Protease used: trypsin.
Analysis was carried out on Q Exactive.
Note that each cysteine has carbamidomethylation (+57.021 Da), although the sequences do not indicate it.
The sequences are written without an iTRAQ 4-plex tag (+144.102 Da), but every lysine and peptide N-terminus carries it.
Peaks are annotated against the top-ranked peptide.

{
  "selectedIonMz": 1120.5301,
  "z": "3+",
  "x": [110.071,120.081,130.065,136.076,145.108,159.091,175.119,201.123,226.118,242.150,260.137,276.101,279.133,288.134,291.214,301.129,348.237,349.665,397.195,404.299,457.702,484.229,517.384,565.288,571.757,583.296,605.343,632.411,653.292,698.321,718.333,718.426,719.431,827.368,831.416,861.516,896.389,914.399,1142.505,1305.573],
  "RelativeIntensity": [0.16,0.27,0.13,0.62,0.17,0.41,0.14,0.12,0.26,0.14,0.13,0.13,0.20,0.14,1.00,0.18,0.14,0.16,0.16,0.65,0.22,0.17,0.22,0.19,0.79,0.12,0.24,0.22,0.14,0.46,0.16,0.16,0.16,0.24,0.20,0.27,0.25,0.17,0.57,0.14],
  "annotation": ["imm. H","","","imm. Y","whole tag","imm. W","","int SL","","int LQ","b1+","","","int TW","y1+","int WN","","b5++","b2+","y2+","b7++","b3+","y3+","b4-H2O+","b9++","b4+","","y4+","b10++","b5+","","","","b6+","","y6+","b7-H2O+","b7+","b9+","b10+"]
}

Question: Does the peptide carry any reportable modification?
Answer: Modifications to report: none.

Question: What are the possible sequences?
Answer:
- DHSVDESLDYMATWNMSMLQTQDIIK (prob. 99%)

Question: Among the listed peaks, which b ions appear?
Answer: b1, b2, b3, b4, b5, b6, b7, b9 and b10.

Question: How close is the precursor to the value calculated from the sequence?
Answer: From the calculated m/z, 1120.5327, an error of -2.3 ppm follows.